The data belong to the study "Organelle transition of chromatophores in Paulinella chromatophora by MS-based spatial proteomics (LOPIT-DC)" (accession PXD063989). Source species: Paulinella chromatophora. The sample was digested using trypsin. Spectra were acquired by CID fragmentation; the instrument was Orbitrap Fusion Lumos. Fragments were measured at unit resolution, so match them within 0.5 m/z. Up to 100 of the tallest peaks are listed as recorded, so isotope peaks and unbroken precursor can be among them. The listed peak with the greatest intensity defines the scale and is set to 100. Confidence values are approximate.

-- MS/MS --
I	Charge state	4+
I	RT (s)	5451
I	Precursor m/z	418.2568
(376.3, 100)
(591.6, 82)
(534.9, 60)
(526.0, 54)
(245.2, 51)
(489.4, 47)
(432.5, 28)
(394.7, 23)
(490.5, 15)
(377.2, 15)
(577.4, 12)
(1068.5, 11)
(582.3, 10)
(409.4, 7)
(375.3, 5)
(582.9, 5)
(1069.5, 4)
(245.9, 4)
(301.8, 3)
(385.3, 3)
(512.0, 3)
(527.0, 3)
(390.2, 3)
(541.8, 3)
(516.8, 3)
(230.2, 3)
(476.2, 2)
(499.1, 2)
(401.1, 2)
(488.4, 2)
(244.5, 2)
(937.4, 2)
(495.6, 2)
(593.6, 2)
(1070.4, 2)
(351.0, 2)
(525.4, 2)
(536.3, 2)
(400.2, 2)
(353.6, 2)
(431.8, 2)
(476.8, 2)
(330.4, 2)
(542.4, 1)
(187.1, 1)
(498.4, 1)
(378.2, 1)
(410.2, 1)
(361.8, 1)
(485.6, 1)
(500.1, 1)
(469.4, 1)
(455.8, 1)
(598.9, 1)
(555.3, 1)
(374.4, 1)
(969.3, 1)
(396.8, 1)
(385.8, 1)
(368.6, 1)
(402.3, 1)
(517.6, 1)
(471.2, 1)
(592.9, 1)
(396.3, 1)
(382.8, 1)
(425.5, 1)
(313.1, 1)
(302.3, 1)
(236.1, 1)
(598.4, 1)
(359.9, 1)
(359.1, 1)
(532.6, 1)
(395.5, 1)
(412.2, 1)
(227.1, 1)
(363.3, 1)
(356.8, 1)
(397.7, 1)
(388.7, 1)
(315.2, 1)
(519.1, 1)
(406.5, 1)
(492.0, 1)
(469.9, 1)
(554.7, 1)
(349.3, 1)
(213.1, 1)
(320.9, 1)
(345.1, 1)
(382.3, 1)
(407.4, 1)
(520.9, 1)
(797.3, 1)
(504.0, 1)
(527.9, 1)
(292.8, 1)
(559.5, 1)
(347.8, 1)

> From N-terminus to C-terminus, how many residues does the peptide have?
A total of 13 residues.

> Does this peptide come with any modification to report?
Affirmative: a TMT 6/10/11-plex tag on K13.

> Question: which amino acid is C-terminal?
The residue is lysine (K).

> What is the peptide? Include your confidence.
1. VSIRPDEISAILK(+229.16) (confidence 0.99)

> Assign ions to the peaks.
245.2 (y_2^2), 301.8 (y_3^2), 376.3 (y_1), 377.2 (y_1 13C), 390.2 (b_7-18^2), 489.4 (y_2), 490.5 (y_2 13C), 499.1 (b_9^2), 526.0 (b_10-18^2), 534.9 (b_10^2), 582.3 (b_11-18^2), 591.6 (b_11^2), 1068.5 (b_10), 1069.5 (b_10 13C)

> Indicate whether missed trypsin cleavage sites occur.
Missed cleavages: none.

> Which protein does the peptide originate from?
ATP synthase subunit alpha (atpA, B1X3Y6), residues 2 to 14; number of other genes with the same peptide: 1.

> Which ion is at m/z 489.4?
m/z 489.4, ion y_2, the last 2 residues (LK), charge 1+.